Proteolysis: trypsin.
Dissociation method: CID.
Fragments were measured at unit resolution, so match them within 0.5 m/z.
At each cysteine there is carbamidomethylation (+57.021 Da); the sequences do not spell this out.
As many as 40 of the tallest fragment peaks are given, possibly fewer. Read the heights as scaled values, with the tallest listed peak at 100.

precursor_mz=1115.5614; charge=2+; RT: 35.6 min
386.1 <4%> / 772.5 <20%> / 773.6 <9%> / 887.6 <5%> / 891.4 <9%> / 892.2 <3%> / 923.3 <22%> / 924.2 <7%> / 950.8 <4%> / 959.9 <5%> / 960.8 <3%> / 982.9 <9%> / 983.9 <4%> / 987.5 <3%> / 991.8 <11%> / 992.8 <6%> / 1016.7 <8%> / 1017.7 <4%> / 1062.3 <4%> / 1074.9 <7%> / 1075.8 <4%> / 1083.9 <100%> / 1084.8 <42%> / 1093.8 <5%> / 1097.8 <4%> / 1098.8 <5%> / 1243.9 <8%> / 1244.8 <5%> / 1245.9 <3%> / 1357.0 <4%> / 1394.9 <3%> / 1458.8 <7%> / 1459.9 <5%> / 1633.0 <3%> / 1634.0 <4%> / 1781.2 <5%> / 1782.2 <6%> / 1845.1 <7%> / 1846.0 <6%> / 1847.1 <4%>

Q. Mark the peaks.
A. {"772.5": "y7", "773.6": "y7 isotope", "887.6": "y8", "923.3": "y16(2+)", "982.9": "y17-18(2+)", "987.5": "b8", "991.8": "y17(2+)", "1016.7": "y9", "1017.7": "y9 isotope", "1243.9": "y11", "1244.8": "y11 isotope", "1357.0": "y12", "1458.8": "b12", "1459.9": "b12 isotope", "1633.0": "y14", "1845.1": "y16", "1846.0": "y16 isotope"}

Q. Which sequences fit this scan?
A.
* TFHPDM(+15.99)EIKVEDNVLTVAR	0.99

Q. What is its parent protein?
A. Large ribosomal subunit protein uL6 (rplF, P46898), residues 37 to 55.